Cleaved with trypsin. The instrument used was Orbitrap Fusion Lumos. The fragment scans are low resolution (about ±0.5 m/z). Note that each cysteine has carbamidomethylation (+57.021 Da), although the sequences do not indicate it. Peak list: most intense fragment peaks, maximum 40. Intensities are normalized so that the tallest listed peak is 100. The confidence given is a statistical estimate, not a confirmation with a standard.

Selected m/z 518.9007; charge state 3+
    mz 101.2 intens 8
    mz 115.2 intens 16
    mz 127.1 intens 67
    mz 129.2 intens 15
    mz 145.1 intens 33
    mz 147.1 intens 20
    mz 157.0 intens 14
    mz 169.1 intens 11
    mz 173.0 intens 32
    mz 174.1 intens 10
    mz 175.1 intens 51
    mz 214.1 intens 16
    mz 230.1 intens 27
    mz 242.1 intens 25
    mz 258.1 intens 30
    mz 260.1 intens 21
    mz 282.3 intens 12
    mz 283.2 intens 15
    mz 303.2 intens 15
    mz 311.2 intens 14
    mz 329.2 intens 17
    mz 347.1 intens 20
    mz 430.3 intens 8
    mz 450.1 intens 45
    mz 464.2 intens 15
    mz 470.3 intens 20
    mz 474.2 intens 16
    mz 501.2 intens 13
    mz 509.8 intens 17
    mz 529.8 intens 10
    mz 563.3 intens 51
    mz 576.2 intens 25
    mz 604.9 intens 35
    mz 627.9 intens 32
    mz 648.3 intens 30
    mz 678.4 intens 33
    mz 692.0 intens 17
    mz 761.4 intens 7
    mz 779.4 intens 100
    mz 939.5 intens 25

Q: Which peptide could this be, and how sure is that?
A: GDSSGDPCTDLFKR
Confidence in the match: 0.99

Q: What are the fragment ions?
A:
145.1  a(2)
157.0  y(1)-18
173.0  b(2)
175.1  y(1)
242.1  b(3)-18
260.1  b(3)
282.3  y(4)^2+
303.2  y(2)
347.1  b(4)
430.3  b(9)-18^2+
450.1  y(3)
470.3  y(7)^2+
501.2  b(6)-18
509.8  y(8)-18^2+
563.3  y(4)
576.2  y(9)^2+
604.9  y(10)^2+
648.3  y(11)^2+
678.4  y(5)
692.0  y(12)^2+
761.4  y(6)-18
779.4  y(6)
939.5  y(7)

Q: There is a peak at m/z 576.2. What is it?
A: The peak at m/z 576.2 is the ion y(9)^2+, which here means the last 9 residues (DPCTDLFKR), charge 2+.

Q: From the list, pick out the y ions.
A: y1, y2, y3, y4, y5, y6, y7, y9, y10, y11 and y12.